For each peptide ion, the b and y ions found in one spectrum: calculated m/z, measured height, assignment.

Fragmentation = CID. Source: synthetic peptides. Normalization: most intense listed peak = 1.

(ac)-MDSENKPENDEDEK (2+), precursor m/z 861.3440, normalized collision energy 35
276.155 0.11 y2
376.117 0.06 b3
391.182 0.05 y3
439.672 0.02 y7^2
487.200 0.03 b8^2
488.199 0.01 y8^2
505.160 0.07 b4
520.225 0.15 y4
552.246 0.03 y9^2
601.735 0.02 b10^2
609.268 0.03 y10^2
619.203 0.03 b5
635.252 0.08 y5
666.256 0.03 b11^2
673.789 0.06 y11^2
747.298 0.02 b6
749.295 0.14 y6
774.818 0.03 y13^2
788.291 0.02 b13^2
844.351 0.06 b7
878.337 0.03 y7
973.393 0.06 b8
975.390 1.00 y8
1087.436 0.03 b9
1103.485 0.06 y9
1202.463 0.13 b10
1217.528 0.09 y10
1331.506 0.04 b11
1346.571 0.02 y11
1446.533 0.37 b12
1575.575 0.03 b13

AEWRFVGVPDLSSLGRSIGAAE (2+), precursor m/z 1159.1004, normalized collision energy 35
543.267 0.02 b4
686.857 0.01 y14^2
690.336 0.02 b5
760.395 0.02 y8
789.404 0.02 b6
846.426 0.02 b7
873.479 0.02 y9
885.968 0.05 b16^2
929.484 0.02 b17^2
945.494 0.11 b8
960.511 0.03 y10
966.021 0.01 y19^2
986.026 0.05 b18^2
1014.537 0.02 b19^2
1042.547 0.03 b9
1047.543 0.02 y11
1050.055 0.10 b20^2
1059.061 1.00 y20^2
1085.574 0.15 b21^2
1123.582 0.02 y21^2
1160.627 0.06 y12
1270.658 0.02 b11
1275.654 0.01 y13
1357.690 0.02 b12
1372.707 0.18 y14
1471.775 0.02 y15
1528.797 0.07 y16
1557.806 0.01 b14
1614.828 0.01 b15
1627.865 0.03 y17
1774.933 0.04 y18

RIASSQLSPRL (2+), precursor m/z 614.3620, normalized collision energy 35
341.230 0.02 b3
385.256 0.08 y3
422.238 0.01 b8^2
428.262 0.02 b4
472.288 0.07 y4
515.294 0.04 b5
536.311 0.03 y10^2
548.815 1.00 b10^2
585.372 0.07 y5
643.352 0.08 b6
713.430 0.02 y6
756.436 0.19 b7
800.462 0.05 y7
843.468 0.50 b8
887.495 0.05 y8
940.521 0.03 b9
958.532 0.19 y9
1071.616 0.16 y10

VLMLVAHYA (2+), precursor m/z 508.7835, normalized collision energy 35
213.160 0.35 b2
253.118 0.10 y2
344.200 0.25 b3
382.728 0.02 b7^2
390.177 0.15 y3
402.707 0.28 y7^2
457.284 0.29 b4
459.249 0.03 y8^2
461.214 0.52 y4
464.260 0.27 b8^2
556.353 0.30 b5
560.283 0.58 y5
627.390 0.08 b6
673.367 0.48 y6
764.449 0.22 b7
804.407 1.00 y7
917.491 0.03 y8
927.512 0.06 b8

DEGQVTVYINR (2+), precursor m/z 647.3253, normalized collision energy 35
245.077 0.12 b2
289.162 0.13 y2
302.098 0.03 b3
402.246 0.22 y3
430.157 0.18 b4
496.780 0.03 y8^2
525.291 0.14 y9^2
529.225 0.49 b5
565.309 0.87 y4
589.812 0.06 y10^2
630.273 0.35 b6
664.378 0.23 y5
729.341 0.31 b7
765.425 1.00 y6
864.494 0.47 y7
892.405 0.11 b8
992.552 0.02 y8
1005.489 0.11 b9
1049.574 0.14 y9
1119.532 0.04 b10

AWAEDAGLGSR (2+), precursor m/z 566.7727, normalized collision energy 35
175.119 0.01 y1
258.124 0.36 b2
262.151 0.03 y2
319.172 0.18 y3
329.161 0.10 b3
432.257 0.06 y4
438.215 0.04 y9^2
458.203 0.08 b4
489.278 0.24 y5
531.254 0.09 y10^2
560.315 0.13 y6
573.230 0.01 b5
644.267 0.10 b6
675.342 0.24 y7
701.289 0.05 b7
804.385 0.34 y8
814.373 0.15 b8
871.394 0.04 b9
875.422 1.00 y9
958.427 0.02 b10

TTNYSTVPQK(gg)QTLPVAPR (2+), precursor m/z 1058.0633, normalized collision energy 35
343.209 0.03 y3
480.209 0.02 b4
539.330 0.33 y5
562.333 0.01 y9^2
652.414 0.04 y6
668.289 0.02 b6
674.888 0.07 y11^2
724.423 0.02 y12^2
732.360 0.12 b12^2
753.462 0.04 y7
767.357 0.06 b7
818.462 0.02 y14^2
881.520 0.05 y8
899.994 0.03 y15^2
957.016 0.03 y16^2
992.468 0.01 b9
1007.539 0.01 y17^2
1123.658 0.03 y9
1234.606 0.01 b10
1251.717 0.01 y10
1348.770 1.00 y11
1447.838 0.06 y12
1463.713 0.01 b12
1548.886 0.04 y13
1576.797 0.10 b13
1635.918 0.03 y14
1772.918 0.03 b15
1843.955 0.02 b16

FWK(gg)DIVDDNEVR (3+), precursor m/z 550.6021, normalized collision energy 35
175.119 0.08 y1
259.140 0.01 y4^2
274.187 0.10 y2
288.650 0.11 b3^2
316.654 0.05 y5^2
334.155 0.24 b2
346.164 0.02 b4^2
374.167 0.13 y6^2
402.706 0.10 b5^2
403.230 0.12 y3
423.701 0.24 y7^2
452.240 0.53 b6^2
480.243 0.05 y8^2
509.753 0.23 b7^2
517.273 0.32 y4
537.757 0.22 y9^2
567.267 0.09 b8^2
576.293 0.08 b3
624.288 0.05 b9^2
632.300 0.26 y5
658.826 0.67 y10^2
688.810 0.21 b10^2
691.320 0.05 b4
738.344 0.05 b11^2
747.327 1.00 y6
751.865 0.14 y11^2
804.404 0.30 b5
846.395 0.09 y7
903.472 0.14 b6
1018.499 0.02 b7

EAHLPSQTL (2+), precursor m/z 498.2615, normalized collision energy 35
233.150 0.57 y2
338.146 0.07 b3
382.190 0.04 b7^2
432.714 1.00 b8^2
433.740 0.39 y8^2
451.230 0.21 b4
545.293 0.21 y5
635.315 0.07 b6
763.373 0.75 b7
864.421 0.25 b8

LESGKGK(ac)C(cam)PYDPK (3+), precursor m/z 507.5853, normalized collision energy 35
243.134 0.09 b2
244.166 0.24 y2
451.724 0.02 b8^2
596.295 0.01 y10^2
619.309 0.02 y5
639.295 0.31 b11^2
639.811 1.00 y11^2
704.332 0.06 y12^2
742.409 0.01 b7
902.440 0.01 b8

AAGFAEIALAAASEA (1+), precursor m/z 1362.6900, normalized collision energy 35
547.251 0.02 b6
660.335 0.03 b7
703.362 0.02 y8
731.372 0.07 b8
816.446 0.02 y9
844.456 0.21 b9
915.493 0.46 b10
945.489 0.02 y10
986.531 0.77 b11
1057.568 1.00 b12
1144.600 0.30 b13
1273.642 0.66 b14
1291.653 0.04 y14

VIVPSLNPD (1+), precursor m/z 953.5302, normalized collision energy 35
345.140 0.02 y3
496.313 0.02 b5
609.397 0.17 b6
642.309 1.00 y6
723.440 0.77 b7
741.378 0.21 y7
820.493 0.11 b8
854.462 0.02 y8

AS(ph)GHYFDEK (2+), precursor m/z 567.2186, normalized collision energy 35
276.155 1.00 y2
298.597 0.01 b5^2
391.182 0.05 y3
419.690 0.20 y6^2
429.645 0.02 b7^2
433.123 0.03 b4
448.201 0.19 y7^2
494.166 0.12 b8^2
531.700 0.04 y8^2
538.251 0.11 y4
596.186 0.08 b5
701.314 0.09 y5
743.255 0.05 b6
838.373 0.01 y6
858.282 0.55 b7
895.394 0.03 y7
987.324 0.05 b8